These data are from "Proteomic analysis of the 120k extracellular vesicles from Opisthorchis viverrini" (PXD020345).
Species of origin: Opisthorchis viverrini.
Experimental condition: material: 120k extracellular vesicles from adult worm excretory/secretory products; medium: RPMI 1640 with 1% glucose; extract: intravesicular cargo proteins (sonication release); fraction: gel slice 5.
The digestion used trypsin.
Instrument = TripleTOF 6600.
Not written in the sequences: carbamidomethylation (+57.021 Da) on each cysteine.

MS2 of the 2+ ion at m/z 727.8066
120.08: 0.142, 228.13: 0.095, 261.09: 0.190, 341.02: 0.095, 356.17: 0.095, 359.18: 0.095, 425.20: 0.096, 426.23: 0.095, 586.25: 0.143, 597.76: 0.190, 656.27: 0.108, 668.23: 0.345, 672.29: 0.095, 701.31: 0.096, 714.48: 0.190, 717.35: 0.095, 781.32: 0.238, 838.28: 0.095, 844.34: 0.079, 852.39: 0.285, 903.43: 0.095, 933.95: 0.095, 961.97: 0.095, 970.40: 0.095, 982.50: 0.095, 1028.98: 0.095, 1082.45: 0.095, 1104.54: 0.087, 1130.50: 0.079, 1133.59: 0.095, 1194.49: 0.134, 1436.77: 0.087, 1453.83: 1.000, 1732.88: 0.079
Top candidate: EMLNDALDM[Oxidation]CAR
How sure: high
Modified residues: oxidation on M9
Calculated monoisotopic mass: 1453.6000 Da
Error: -0.9 ppm
Matched intensity: 33%
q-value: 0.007
Precursor neutral mass: 1453.599 Da
Assigned peaks: {"261.09": "b_2", "356.17": "b_3-H2O", "597.76": "y_10++", "656.27": "b_6-H2O", "668.23": "y_5", "781.32": "y_6", "852.39": "y_7", "1130.50": "y_10-CH4SO", "1194.49": "y_10"}